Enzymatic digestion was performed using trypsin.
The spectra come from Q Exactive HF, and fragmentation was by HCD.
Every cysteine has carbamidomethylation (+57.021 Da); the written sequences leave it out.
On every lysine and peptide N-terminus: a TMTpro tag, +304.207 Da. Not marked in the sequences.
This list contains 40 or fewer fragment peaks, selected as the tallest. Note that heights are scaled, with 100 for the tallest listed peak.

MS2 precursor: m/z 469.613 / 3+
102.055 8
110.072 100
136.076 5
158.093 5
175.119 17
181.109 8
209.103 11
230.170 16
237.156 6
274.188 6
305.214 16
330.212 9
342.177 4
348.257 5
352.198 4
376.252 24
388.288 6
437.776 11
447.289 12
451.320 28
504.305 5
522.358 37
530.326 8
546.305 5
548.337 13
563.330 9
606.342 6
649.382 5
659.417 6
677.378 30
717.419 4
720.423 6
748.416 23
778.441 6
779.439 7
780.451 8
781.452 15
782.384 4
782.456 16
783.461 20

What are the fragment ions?
y1 +K: 451.32
y2 +A: 522.36
y3 +H: 659.42
y3++: 330.21
b1 +A: 376.25
b2 +A: 447.29
b3 +T: 548.34
b4 +E: 677.38
b5 +A: 748.42
b3-H2O: 530.33
a1: 348.26
a4: 649.38
a5: 720.42
internal AH-CO: 181.11
internal AH: 209.10
E immonium: 102.06
H immonium: 110.07
tag ion: 305.21

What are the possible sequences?
AATEAHAK (prob. 99%)

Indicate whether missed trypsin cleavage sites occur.
Count: 0.